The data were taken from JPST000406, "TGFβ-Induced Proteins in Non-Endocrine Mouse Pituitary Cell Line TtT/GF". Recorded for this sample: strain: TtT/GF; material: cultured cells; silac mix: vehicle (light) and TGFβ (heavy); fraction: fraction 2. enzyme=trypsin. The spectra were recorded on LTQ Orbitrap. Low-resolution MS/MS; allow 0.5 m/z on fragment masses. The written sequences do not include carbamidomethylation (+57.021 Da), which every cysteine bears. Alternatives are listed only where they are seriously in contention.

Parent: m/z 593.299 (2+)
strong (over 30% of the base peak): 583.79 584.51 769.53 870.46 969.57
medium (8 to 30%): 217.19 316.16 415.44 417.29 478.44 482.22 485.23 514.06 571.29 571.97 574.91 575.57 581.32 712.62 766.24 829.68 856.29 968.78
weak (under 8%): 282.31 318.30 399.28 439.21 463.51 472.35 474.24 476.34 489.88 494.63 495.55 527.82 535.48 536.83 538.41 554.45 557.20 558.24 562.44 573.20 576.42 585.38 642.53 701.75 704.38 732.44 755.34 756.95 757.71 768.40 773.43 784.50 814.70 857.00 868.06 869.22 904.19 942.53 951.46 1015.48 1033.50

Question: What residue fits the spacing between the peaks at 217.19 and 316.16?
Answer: With a residue mass of 99.07, valine (V) matches the gap of 98.97.

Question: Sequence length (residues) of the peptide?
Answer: 11 residues in total.

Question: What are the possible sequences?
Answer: SEVTGETSLEK[Label:13C(6)]
Match probability: 0.99

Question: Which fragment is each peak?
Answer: {"282.31": "y2", "482.22": "y4", "712.62": "y6", "769.53": "y7", "870.46": "y8", "969.57": "y9", "485.23": "y9(2+)", "217.19": "b2", "316.16": "b3", "417.29": "b4", "474.24": "b5", "704.38": "b7", "1033.50": "b10", "399.28": "b4-H2O", "773.43": "b8-H2O", "1015.48": "b10-H2O", "584.51": "precursor-H2O(2+)"}

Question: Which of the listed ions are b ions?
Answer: b2, b3, b4, b5, b7 and b10.

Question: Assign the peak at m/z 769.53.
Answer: The peak at m/z 769.53 is y7: the last 7 residues (GETSLEK), charge 1+.

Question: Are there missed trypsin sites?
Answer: No missed cleavages.

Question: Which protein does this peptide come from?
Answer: Interferon-activable protein 204 (Ifi204, P0DOV2), residues 87 to 97; the same sequence is also encoded elsewhere (other genes: 2).